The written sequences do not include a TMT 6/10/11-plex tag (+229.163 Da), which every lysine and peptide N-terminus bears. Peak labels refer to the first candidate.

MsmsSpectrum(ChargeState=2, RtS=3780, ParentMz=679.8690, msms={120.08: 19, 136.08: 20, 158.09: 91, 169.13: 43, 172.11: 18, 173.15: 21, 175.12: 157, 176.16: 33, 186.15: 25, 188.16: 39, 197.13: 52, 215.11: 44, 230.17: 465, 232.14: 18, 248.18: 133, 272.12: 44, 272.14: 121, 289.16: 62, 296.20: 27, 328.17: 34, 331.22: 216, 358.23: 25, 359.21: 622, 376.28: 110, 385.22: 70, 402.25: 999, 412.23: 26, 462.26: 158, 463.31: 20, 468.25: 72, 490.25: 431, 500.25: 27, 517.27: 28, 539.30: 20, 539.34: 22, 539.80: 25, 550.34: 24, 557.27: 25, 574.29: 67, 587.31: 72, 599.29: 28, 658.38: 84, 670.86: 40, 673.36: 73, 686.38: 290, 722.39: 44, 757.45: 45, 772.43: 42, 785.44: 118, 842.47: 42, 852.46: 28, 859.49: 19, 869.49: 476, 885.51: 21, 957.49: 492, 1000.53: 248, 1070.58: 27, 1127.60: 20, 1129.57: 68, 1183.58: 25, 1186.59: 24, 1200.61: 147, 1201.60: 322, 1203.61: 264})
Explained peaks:
y(1)-NH3: 158.09
internal PV-CO: 169.13
y(1): 175.12
internal PV: 197.13
y(2)-NH3: 215.11
intact tag: 230.17
y(2): 232.14
internal VGD: 272.12
y(3)-NH3: 272.14
y(3): 289.16
internal PVV: 296.20
internal MPV: 328.17
a(1): 331.22
b(1): 359.21
y(4)-NH3: 385.22
y(4): 402.25
a(2): 462.26
internal PVVGD: 468.25
b(2): 490.25
y(5)-NH3: 500.25
y(5): 517.27
y(6)-NH3: 557.27
y(6): 574.29
b(3): 587.31
a(4): 658.38
p-H2O++: 670.86
y(7): 673.36
b(4): 686.38
a(5): 757.45
y(8): 772.43
b(5): 785.44
b(6): 842.47
y(9)-NH3: 852.46
y(9): 869.49
b(7): 957.49
y(10): 1000.53
b(8): 1070.58
b(9): 1127.60
Sequence: EMPVVGDIGGR (near certain, 99%)
Mods: only the fixed ones; Formula: C55[13C]4H100N15[15N]O18S; Mass error: +0.6 ppm; Backbone bonds with an ion: 10 of 10

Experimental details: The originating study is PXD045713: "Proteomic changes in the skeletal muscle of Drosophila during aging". The sample derives from Drosophila melanogaster. Sample conditions: run type: fraction series; strain: w1118; material: thorax (skeletal muscle), male; mixed conditions: age 1 week and 8 weeks; fraction: 13. The proteins had been digested by trypsin. Data were collected with HCD fragmentation on Orbitrap Fusion.